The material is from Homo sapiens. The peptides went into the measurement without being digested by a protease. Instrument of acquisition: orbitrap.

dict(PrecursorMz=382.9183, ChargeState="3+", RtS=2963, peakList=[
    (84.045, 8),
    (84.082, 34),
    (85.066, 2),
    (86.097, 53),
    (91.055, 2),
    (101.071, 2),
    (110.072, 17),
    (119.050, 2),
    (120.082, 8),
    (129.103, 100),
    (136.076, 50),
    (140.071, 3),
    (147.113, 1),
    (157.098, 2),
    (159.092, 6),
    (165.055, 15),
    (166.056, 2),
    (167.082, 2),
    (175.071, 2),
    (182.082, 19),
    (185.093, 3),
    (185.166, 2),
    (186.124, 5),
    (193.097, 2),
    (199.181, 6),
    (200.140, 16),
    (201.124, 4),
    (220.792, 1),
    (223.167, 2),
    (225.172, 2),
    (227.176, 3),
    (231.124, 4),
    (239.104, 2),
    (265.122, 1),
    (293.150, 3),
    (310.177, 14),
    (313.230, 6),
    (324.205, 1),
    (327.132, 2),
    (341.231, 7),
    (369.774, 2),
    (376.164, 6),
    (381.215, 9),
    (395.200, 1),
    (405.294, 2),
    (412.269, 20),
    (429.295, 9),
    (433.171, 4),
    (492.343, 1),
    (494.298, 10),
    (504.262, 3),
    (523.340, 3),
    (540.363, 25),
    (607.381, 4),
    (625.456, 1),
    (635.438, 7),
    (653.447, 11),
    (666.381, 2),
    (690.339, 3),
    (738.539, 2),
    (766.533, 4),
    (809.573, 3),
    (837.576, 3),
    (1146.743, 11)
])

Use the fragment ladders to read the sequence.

The precursor m/z of 382.9183 at charge 3+ translates to a neutral mass of 1145.733 Da.

y ladder, read from the C-terminal end, beginning with water plus a proton (19.018):
y1 182.082: +163.064 = Y
y2 310.177: +128.095 = K
y3 381.215: +71.038 = A
y4 494.298: +113.083 = L/I
y5 607.381: +113.083 = L/I
Difference between MH+ and the last y ion: 539.36 = a gap that this step does not resolve

b series, N-terminal residue first, counted from a proton (1.007):
b(n) 341.231: +340.224 = a gap that this step does not resolve
b(n) 412.269: +71.038 = A
b(n) 540.363: +128.094 = K
b(n) 653.447: +113.084 = L/I
b(n) 766.533: +113.086 = L/I
b(n) 837.576: +71.043 = A
What is left from the last b ion to MH+ less water: 291.15 = a gap that could be K + Y

These steps get as far as [gap 340.224]AKLLAKY, leaving the gaps open. Mass does not tell L from I, so L stands for either.

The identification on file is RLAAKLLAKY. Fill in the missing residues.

RLA weighs 340.222, for the gap of 340.224.
Whole peptide: calculated 1145.728 Da, measured 1145.733.

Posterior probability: 0.99
Matched peaks: 86.097 immonium L/I, 136.076 immonium Y, 84.082 immonium K-NH3, 540.363 b5+, 412.269 b4+, 182.082 y1+, 200.140 internal AK, 310.177 y2+, 653.447 b6+, 1146.743 p+, 494.298 y4+, 381.215 y3+, 341.231 b3+, 635.438 b6-H2O+, 199.181 internal LL-CO, 607.381 y5+, 766.533 b7+, 523.340 b5-NH3+, 837.576 b8+, 227.176 internal LL, 809.573 a8+, 293.150 y2-NH3+, 738.539 a7+, 324.205 b3-NH3+, 625.456 a6+